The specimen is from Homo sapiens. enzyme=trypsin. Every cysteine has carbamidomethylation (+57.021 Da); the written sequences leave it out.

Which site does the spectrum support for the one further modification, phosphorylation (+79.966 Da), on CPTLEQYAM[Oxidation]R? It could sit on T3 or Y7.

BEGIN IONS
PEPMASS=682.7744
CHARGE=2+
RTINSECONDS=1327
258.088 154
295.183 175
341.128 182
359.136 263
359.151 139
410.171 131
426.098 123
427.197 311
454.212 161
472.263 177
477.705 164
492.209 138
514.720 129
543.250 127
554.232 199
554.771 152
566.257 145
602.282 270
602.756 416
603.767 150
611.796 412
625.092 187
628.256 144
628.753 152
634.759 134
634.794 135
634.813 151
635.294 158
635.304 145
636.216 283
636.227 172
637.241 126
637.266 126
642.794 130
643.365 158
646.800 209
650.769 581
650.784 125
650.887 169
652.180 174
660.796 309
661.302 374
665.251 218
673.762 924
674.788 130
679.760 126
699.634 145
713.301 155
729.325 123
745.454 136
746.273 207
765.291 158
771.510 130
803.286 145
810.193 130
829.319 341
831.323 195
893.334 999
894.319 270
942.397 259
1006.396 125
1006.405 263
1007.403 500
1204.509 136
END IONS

The site is Y7, and the peptide is written CPTLEQY[Phospho]AM[Oxidation]R. What is seen for b3 at 359.136, y4 at 636.216 and y6 at 893.334 fits Y7 and does not fit T3.

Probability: 99%
Peak assignments: y4 (636.216); y6 (893.334); y7 (1006.405); y8++ (554.232); y9 (1204.509); y9++ (602.756); b2 (258.088); b3 (359.136); b6 (729.325); y6-CH4SO (829.319); b3-H2O (341.128); b4-H2O (454.212); p-CH4SO++ (650.769); p-H2O++ (673.762)